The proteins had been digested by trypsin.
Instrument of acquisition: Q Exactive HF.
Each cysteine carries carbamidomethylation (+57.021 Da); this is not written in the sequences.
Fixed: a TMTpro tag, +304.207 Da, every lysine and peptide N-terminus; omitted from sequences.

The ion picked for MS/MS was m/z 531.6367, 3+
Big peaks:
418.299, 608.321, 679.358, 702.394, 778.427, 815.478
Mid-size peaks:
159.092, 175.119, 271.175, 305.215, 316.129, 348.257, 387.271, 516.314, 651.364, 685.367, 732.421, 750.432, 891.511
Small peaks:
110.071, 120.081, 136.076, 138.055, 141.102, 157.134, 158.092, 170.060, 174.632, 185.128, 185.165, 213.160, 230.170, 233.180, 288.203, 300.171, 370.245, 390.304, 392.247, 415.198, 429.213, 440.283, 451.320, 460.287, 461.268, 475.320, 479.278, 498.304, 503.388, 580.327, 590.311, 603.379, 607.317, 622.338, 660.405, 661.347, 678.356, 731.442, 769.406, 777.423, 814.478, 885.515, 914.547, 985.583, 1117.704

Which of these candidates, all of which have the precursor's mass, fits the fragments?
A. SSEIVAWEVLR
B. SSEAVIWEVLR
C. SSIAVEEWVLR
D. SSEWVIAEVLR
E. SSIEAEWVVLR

It's B: SSEAVIWEVLR. Matched b and y fragment ions: 10 for A, 14 for B, 7 for C, 8 for D and 5 for E.

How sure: near certain, 99%
Explained peaks:
mz,ion
158.092,y1-NH3
159.092,Imm-W
175.119,y1
185.165,internal-VI-CO
213.160,internal-VI
271.175,y2-NH3
288.203,y2
300.171,internal-IW
305.215,cleaved tag
316.129,internal-WE
370.245,y3-NH3
387.271,y3
392.247,b1
415.198,internal-WEV
429.213,internal-IWE
461.268,b2-H2O
479.278,b2
498.304,y4-H2O
516.314,y4
580.327,a3
590.311,b3-H2O
608.321,b3
651.364,a4
661.347,b4-H2O
679.358,b4
685.367,y5-NH3
702.394,y5
750.432,a5
778.427,b5
815.478,y6
891.511,b6
914.547,y7
985.583,y8